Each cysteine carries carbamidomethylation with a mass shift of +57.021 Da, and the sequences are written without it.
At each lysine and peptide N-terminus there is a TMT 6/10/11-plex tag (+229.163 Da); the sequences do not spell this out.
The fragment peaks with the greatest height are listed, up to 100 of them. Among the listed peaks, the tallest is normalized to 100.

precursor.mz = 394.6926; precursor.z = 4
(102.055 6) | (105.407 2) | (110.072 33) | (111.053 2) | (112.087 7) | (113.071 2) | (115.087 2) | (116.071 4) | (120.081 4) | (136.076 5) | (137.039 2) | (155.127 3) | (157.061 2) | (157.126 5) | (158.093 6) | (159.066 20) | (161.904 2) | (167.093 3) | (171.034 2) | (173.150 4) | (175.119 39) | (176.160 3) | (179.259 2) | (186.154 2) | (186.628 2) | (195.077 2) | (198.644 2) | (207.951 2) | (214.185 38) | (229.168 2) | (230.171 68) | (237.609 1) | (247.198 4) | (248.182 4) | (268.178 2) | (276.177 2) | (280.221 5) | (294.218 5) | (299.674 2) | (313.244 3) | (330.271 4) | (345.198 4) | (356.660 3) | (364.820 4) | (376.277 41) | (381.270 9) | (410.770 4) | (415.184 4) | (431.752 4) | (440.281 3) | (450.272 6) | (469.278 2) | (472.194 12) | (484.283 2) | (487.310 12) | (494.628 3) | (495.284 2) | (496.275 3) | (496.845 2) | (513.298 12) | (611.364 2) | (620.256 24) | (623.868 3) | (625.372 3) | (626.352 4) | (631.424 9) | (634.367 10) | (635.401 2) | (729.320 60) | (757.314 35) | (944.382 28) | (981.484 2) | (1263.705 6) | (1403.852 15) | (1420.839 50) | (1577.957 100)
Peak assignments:
| m/z | ion |
|---|---|
| 230.171 | whole tag |
| 729.320 | a4 |
| 376.277 | y1 |
| 757.314 | b4 |
| 110.072 | imm H |
| 620.256 | b3 |
| 487.310 | y2-NH3 |
| 472.194 | b6++ |
| 102.055 | imm E |
| 345.198 | b1 |
Proposed sequence: DCDHADEQK - 99%
PTMs: only the fixed ones; Chemical formula: C58[13C]8H104N16[15N]2O24S; Error: +0.8 ppm; Explained intensity: 37%; Bond coverage: 5 of 8; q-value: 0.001; Protein's organism: Homo sapiens

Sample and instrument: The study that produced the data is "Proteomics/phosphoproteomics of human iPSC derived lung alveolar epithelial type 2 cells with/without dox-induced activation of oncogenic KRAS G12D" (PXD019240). The biological material was derived from Homo sapiens. Experimental condition: strain: iPSC line with NKX2-1 GFP and SFTPC tdTomato reporters; material: iPSC-derived alveolar epithelial type 2 cells; genotype: doxycycline-inducible KRAS G12D in AAVS1; extract: whole proteome; tmt mix: doxycycline vs vehicle. enzyme=trypsin. The instrument was Q Exactive HF-X. Peaks come from MaxQuant's processed lists, in which most multiply charged fragments are given as 1+.